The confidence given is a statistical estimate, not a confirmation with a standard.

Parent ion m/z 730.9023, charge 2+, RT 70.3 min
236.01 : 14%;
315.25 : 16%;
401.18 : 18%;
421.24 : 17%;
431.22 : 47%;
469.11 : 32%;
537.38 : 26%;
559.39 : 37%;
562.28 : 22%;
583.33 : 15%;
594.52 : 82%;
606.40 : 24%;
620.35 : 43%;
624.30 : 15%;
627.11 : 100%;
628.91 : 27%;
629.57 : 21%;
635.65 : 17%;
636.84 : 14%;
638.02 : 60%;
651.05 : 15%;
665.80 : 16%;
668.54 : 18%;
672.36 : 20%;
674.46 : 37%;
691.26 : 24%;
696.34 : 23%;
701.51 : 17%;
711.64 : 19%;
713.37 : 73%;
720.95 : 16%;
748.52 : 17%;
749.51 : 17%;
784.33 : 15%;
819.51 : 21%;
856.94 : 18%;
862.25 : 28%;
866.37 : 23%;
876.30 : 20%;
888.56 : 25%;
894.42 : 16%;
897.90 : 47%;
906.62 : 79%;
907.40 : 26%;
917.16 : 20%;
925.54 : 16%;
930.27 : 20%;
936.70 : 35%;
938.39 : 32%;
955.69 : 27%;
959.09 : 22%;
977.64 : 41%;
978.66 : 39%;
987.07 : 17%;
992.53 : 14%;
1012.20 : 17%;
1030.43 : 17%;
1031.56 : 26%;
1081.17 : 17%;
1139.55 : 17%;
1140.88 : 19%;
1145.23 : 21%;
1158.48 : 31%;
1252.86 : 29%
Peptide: VSSPLASFLQQQR
Assignment confidence: 0.99
Other possibilities: none
Calculated monoisotopic mass: 1459.7783 Da; Precursor mass error: +8.0 ppm; Share of listed intensity explained: 28%; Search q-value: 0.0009; From protein: Exophilin-5 (EXPH5, Q8NEV8); Protein's organism: Homo sapiens; Order not fixed by the main ion series: V1-S2, P4-L5, Q12-R13
Ions assigned:
m/z 431.22: y3
m/z 537.38: b6-H2O
m/z 559.39: y4
m/z 594.52: y10++
m/z 624.30: b7-H2O
m/z 638.02: y11++
m/z 672.36: y5
m/z 819.51: y6
m/z 888.56: y7-H2O
m/z 906.62: y7
m/z 977.64: y8
m/z 1158.48: b11

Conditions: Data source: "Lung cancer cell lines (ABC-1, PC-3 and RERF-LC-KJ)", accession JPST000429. The biological source of the sample is Homo sapiens. The sample: strain: ABC-1; material: cells; health: lung adenocarcinoma. Proteolysis was carried out with trypsin. Data were collected with CID fragmentation on LTQ Orbitrap. Expect fragment mass errors of up to 0.5 m/z.